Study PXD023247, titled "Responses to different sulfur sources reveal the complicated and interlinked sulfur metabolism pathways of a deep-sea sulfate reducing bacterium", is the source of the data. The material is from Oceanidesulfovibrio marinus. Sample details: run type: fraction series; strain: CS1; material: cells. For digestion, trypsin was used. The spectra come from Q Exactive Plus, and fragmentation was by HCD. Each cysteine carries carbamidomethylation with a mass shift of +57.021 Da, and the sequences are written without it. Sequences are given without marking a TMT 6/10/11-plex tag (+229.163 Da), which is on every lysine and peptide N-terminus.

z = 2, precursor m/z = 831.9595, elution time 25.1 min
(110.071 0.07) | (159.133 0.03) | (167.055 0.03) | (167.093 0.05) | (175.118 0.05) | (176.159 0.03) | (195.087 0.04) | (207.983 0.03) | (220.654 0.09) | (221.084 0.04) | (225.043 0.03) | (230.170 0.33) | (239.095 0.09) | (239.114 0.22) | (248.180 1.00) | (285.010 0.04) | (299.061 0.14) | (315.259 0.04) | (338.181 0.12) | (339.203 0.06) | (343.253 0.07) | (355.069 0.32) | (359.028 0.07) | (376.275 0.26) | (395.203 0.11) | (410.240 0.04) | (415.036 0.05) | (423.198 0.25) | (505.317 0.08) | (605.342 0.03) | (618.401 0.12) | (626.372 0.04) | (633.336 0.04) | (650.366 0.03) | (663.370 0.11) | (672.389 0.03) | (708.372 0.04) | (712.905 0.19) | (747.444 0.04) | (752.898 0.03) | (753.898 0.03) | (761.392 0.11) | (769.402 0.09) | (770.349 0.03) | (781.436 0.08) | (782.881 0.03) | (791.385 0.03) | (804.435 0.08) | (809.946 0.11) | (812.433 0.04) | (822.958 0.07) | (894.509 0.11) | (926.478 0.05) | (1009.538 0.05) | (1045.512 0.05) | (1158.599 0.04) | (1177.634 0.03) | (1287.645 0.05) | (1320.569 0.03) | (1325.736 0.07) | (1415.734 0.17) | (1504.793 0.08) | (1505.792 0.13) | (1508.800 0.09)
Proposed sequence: THVSDFEIEK
Conf.: very high
PTMs: only the fixed ones | Elemental formula: C69[13C]8H121N15[15N]2O23 | Share of listed intensity explained: 23% | Source protein: Glutamine synthetase (DQK91_03950, A0A6P1ZJN8) | Residues: 434-443 | Neutral mass: 1661.904 Da | Residues whose order the peaks leave open: T1-S4
Assigned peaks: 110.071 (H immonium), 230.170 (intact tag), 376.275 (y1), 505.317 (y2), 618.401 (y3), 747.444 (y4), 769.402 (b5), 822.958 (precursor-H2O 2+), 894.509 (y5), 1009.538 (y6), 1045.512 (b7), 1158.599 (b8), 1177.634 (y8-H2O), 1287.645 (b9)